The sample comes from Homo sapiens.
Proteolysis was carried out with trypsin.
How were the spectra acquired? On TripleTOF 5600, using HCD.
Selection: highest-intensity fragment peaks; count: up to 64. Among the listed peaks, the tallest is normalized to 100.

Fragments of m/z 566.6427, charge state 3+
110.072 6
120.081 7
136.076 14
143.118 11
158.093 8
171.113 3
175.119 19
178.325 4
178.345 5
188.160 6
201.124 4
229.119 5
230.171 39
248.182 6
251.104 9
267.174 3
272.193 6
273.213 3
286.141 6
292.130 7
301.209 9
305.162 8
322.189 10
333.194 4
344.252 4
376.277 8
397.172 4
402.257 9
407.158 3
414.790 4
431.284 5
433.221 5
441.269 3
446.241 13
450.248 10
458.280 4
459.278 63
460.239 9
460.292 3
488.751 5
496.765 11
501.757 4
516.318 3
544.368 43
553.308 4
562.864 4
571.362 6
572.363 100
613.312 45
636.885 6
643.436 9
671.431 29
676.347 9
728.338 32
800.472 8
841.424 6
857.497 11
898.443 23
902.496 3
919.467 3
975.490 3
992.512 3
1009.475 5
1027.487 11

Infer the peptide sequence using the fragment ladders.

Precursor at m/z 566.6427 and 3+, hence neutral mass 1696.906 Da.

y series, read from the C-terminus, starting from water plus a proton (19.018):
y1 175.119: +156.101 = R
y2 322.189: +147.070 = F
y3 450.248: +128.059 = Q
y4 613.312: +163.064 = Y
y5 728.338: +115.026 = D
y6 841.424: +113.086 = L/I
y7 898.443: +57.019 = G
y8 1027.487: +129.044 = E
From the end of the y ladder to the whole peptide (MH+): 670.43 = an unassigned stretch

Stepping through the b ions from the N-terminus, beginning from a proton (1.007):
b1 301.209: +300.202 = A with the terminal +229.16
b2 402.257: +101.048 = T
b3 459.278: +57.021 = G
b4 572.363: +113.085 = L/I
b5 671.431: +99.068 = V
b6 800.472: +129.041 = E
b7 857.497: +57.025 = G

Result: (tmt)-ATGLVEGLDYQFR, 1696.899 Da (calculated). These steps cannot tell L from I.

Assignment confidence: very strong
Interpreted peaks: 175.119 [y1], 322.189 [y2], 450.248 [y3], 613.312 [y4], 728.338 [y5], 841.424 [y6], 898.443 [y7], 1027.487 [y8], 301.209 [b1], 402.257 [b2], 459.278 [b3], 572.363 [b4], 671.431 [b5], 800.472 [b6], 857.497 [b7], 158.093 [y1-NH3], 305.162 [y2-NH3], 433.221 [y3-NH3], 1009.475 [y8-H2O], 441.269 [b3-H2O], 273.213 [a1], 431.284 [a3], 544.368 [a4], 643.436 [a5], 143.118 [int(GL-CO)], 171.113 [int(GL)], 201.124 [int(VE-CO)], 229.119 [int(VE)], 286.141 [int(VEG)], 292.130 [int(YQ)], 407.158 [int(DYQ)], 120.081 [imm(F)], 136.076 [imm(Y)], 230.171 [whole tag]